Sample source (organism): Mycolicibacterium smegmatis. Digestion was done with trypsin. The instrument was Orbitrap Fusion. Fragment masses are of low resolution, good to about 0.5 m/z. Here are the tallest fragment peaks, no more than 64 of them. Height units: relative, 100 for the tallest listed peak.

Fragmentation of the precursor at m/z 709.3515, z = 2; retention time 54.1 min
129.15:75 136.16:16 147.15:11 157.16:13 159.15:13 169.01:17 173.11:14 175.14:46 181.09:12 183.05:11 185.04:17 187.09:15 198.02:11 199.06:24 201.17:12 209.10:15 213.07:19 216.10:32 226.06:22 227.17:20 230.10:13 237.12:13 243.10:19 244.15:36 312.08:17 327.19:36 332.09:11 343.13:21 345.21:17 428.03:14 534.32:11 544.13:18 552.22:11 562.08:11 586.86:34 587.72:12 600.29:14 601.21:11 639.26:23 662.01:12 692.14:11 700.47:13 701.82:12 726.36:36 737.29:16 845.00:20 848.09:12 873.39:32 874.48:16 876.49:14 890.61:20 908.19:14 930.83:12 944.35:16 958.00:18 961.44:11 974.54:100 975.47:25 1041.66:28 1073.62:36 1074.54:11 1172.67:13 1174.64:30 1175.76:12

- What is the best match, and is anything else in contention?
  NETVTFSSTYIR
Match probability: 99%

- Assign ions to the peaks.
  imm Y at 136.16, y1-H2O at 157.16, y1 at 175.14, a2 at 216.10, b2-H2O at 226.06, b2 at 244.15, b3-H2O at 327.19, b3 at 345.21, y4-H2O at 534.32, y4 at 552.22, y5 at 639.26, precursor-H2O^2+ at 700.47, y6 at 726.36, y7 at 873.39, y7 iso1 at 874.48, y8 at 974.54, y8 iso1 at 975.47, y9 at 1073.62, y9 iso1 at 1074.54, y10 at 1174.64, y10 iso1 at 1175.76